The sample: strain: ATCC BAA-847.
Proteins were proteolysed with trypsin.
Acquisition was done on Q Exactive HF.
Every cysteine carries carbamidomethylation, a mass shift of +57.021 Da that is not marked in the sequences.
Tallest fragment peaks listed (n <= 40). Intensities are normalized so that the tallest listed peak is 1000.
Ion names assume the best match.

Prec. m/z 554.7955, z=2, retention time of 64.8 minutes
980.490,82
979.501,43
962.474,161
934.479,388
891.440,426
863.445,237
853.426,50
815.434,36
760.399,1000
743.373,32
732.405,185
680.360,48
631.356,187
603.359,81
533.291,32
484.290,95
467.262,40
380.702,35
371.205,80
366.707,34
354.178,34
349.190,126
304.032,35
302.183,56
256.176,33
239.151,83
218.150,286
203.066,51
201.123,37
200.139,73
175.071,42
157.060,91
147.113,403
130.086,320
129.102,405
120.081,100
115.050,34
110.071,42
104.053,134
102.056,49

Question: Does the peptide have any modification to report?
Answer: No reportable modification.

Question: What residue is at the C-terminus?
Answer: It is lysine (K).

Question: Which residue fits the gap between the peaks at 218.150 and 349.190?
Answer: Measured gap 131.040 versus residue mass 131.040: a match to methionine (M).

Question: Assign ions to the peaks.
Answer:
y1: 147.113
y2: 218.150
y3: 349.190
b2: 256.176
b3: 371.205
b4: 484.290
b5: 631.356
b6: 760.399
b6^2: 380.702
b7: 891.440
b8: 962.474
y1-18: 129.102
y1-17: 130.086
y2-18: 200.139
y2-17: 201.123
b2-17: 239.151
b3-17: 354.178
b4-17: 467.262
b6-17: 743.373
a5: 603.359
a6: 732.405
a7: 863.445
a8: 934.479
Imm-E: 102.056
Imm-M: 104.053
Imm-F: 120.081

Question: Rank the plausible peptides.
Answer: VRDLFEMAK
Conf.: 0.99

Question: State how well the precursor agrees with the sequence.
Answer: Calculated m/z: 554.7946; error: +1.6 ppm.